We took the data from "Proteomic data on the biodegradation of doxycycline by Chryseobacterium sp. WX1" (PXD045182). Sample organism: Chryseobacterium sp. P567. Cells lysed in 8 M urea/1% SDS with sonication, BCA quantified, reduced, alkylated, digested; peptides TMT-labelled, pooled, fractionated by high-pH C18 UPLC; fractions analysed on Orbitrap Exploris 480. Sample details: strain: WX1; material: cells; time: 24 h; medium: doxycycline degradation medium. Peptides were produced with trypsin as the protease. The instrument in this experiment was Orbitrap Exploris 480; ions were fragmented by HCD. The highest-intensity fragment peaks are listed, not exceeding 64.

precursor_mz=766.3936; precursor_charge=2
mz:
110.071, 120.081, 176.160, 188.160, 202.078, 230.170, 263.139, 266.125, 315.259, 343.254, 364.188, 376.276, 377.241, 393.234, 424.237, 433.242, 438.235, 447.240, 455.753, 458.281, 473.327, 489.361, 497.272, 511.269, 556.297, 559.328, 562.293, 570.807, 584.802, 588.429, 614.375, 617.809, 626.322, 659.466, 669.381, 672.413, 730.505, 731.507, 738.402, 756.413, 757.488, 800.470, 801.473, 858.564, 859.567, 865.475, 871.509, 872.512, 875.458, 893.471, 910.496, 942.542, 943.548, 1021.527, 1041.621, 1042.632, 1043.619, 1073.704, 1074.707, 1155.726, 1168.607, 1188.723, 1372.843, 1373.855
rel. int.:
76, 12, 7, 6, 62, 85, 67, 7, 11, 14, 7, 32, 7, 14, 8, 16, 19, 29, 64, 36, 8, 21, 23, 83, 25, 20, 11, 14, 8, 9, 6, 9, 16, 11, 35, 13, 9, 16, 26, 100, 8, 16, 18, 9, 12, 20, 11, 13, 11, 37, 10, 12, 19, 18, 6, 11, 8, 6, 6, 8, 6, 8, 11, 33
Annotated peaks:
263.139,y2 +PF
364.188,y3 +T
393.234,b1 +[TMT6plex]-Y
556.297,b2 +Y
669.381,b3 +L
756.413,b4 +S
893.471,b5 +H
447.240,b5++
1021.527,b6 +Q
511.269,b6++
1168.607,b7 +F
584.802,b7++
738.402,b4-H2O
875.458,b5-H2O
438.235,b5-H2O++
626.322,b8-H2O++
865.475,a5
266.125,HQ internal
110.071,immonium H
120.081,immonium F
230.170,whole tag
Best candidate: [TMT6plex]-YYLSHQFTPF (prob. 99%)
Mods: a TMT 6/10/11-plex tag on the N-terminus
Chemical formula: C73[13C]4H103N14[15N]O18
Theoretical neutral mass: 1530.7710 Da
Mass error: +1.1 ppm
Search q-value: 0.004
Neutral mass: 1530.773 Da